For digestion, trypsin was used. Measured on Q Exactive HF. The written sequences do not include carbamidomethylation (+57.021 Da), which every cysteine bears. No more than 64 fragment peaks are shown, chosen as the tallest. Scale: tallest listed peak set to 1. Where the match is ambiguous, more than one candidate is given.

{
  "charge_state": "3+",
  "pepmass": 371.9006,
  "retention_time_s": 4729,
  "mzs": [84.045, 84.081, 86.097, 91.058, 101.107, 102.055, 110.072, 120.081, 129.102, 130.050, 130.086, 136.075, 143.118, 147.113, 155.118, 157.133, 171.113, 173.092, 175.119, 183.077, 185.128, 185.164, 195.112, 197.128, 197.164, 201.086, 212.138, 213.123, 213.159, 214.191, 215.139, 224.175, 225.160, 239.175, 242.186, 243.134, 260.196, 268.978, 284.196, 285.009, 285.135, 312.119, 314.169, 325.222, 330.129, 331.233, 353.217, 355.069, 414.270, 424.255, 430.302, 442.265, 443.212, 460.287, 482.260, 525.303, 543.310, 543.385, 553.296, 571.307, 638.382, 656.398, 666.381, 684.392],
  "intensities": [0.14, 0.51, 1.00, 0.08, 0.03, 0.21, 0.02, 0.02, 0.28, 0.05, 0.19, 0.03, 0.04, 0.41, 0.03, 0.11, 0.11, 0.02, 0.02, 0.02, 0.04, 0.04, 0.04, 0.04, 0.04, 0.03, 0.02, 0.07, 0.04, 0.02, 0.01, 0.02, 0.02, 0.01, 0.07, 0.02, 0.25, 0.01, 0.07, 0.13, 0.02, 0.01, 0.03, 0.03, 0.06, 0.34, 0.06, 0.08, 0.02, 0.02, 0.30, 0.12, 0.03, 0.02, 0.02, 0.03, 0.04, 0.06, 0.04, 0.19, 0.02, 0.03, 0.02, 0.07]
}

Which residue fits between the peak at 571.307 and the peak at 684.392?
The peaks are 113.085 apart, matching leucine or isoleucine (L/I) with residue mass 113.084.

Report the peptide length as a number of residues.
Peptide length = 10 residues.

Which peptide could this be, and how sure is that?
KLEAEIVALK - 0.99

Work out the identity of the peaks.
84.045 (immonium E-H2O), 84.081 (immonium K-NH3), 86.097 (immonium L/I), 101.107 (a1+), 102.055 (immonium E), 129.102 (y1-H2O+), 130.086 (y1-NH3+), 143.118 (internal VA-CO), 147.113 (y1+), 157.133 (internal AL-CO), 171.113 (internal VA), 173.092 (internal EA-CO), 183.077 (internal EA-H2O), 185.128 (internal AL), 185.164 (internal IV-CO), 201.086 (internal EA), 213.123 (b4-NH3++), 213.159 (internal IV), 214.191 (a2+), 215.139 (internal LE-CO), 224.175 (b2-H2O+), 225.160 (b2-NH3+), 242.186 (b2+), 243.134 (internal LE), 260.196 (y2+), 284.196 (internal IVA), 312.119 (internal EAE-H2O), 314.169 (internal LEA), 330.129 (internal EAE), 331.233 (y3+), 353.217 (b3-H2O+), 414.270 (a4+), 424.255 (b4-H2O+), 430.302 (y4+), 442.265 (b4+), 443.212 (internal LEAE), 543.310 (a5+), 543.385 (y5+), 553.296 (b5-H2O+), 571.307 (b5+), 656.398 (a6+), 666.381 (b6-H2O+), 684.392 (b6+)

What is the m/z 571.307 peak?
m/z: 571.307 | Ion: b5+ | Description: the first 5 residues (KLEAE), charge 1+

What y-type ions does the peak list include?
y1, y2, y3, y4 and y5.

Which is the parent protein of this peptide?
Extracellular Ca2+ sensing receptor (cas, B0FPA3), residues 292 to 301 (shared; other genes: 1).